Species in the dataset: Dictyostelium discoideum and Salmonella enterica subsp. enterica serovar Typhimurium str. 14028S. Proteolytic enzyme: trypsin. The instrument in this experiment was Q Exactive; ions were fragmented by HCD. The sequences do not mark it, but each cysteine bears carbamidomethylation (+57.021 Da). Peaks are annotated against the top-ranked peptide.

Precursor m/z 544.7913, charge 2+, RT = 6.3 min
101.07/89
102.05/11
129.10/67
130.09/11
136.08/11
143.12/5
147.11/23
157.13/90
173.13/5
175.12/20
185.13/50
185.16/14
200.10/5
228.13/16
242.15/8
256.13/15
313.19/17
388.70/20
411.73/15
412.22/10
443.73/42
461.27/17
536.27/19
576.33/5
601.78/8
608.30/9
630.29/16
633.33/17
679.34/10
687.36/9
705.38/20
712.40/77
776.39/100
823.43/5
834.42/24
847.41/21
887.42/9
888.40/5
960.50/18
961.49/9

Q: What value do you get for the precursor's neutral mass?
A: 1087.568 Da. Working: subtract the proton mass 1.00728 from the m/z, then multiply by 2.

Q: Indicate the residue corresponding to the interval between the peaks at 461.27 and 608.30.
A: The two peaks differ by 147.03; this matches methionine (M) with oxidation, residue mass 147.04.

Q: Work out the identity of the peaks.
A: immonium Q 101.07, y1-H2O 129.10, y1-NH3 130.09, y1 147.11, a2 157.13, b2 185.13, internal-NI 228.13, internal-LQ 242.15, b3 313.19, y7++ 388.70, y8-H2O++ 443.73, y4 461.27, precursor-NH3++ 536.27, y5 608.30, internal-PAM[Oxidation]SNI 630.29, y6 679.34, y7-CH4SO 712.40, y7 776.39, y8-NH3 887.42

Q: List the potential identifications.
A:
1. ALQPAM[Oxidation]SNIK, 99%

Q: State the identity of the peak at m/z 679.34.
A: The identity of the m/z 679.34 peak is y6: the last 6 residues (AMSNIK), charge 1+.

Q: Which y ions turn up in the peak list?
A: y1, y4, y5, y6 and y7.